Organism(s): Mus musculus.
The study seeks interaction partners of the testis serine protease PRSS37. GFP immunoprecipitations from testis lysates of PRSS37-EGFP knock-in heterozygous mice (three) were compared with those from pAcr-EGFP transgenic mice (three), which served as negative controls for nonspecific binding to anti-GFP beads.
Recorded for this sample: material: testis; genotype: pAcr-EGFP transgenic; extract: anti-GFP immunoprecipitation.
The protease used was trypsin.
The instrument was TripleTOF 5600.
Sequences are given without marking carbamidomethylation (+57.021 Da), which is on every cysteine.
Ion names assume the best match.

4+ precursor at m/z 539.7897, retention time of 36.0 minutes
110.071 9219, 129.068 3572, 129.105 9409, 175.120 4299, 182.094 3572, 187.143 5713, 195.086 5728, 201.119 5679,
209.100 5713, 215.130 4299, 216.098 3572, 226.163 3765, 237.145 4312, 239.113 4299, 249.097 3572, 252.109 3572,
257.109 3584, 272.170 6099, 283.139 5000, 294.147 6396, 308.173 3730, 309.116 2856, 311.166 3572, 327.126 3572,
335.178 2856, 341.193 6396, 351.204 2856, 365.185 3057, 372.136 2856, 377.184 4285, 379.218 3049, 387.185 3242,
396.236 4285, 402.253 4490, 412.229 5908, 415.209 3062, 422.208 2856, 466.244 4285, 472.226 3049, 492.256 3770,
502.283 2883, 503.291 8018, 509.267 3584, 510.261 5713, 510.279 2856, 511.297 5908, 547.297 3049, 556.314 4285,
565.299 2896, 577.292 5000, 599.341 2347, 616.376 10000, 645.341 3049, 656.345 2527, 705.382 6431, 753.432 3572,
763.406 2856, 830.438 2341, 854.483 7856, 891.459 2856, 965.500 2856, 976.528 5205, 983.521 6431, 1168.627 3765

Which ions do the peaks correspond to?
175.120 [y_1 +R], 402.253 [y_3 +NL], 503.291 [y_4 +T], 616.376 [y_5 +L], 753.432 [y_6 +H], 854.483 [y_7 +T], 983.521 [y_8 +E], 556.314 [y_9^2 +K], 656.345 [y_11^2 +AE], 547.297 [y_14^3 +QSL], 599.341 [y_5-NH3], 965.500 [y_8-H2O], 387.185 [internal EKE], 110.071 [imm. H]

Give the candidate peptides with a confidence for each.
1. LSSTQQSLAEKETHLTNLR [firm, 99%]

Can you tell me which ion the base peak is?
The peak at m/z 616.376 belongs to y_5, i.e. the last 5 residues (LTNLR), charge 1+.

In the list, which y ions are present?
y1, y3, y4, y5, y6, y7, y8, y9, y11 and y14.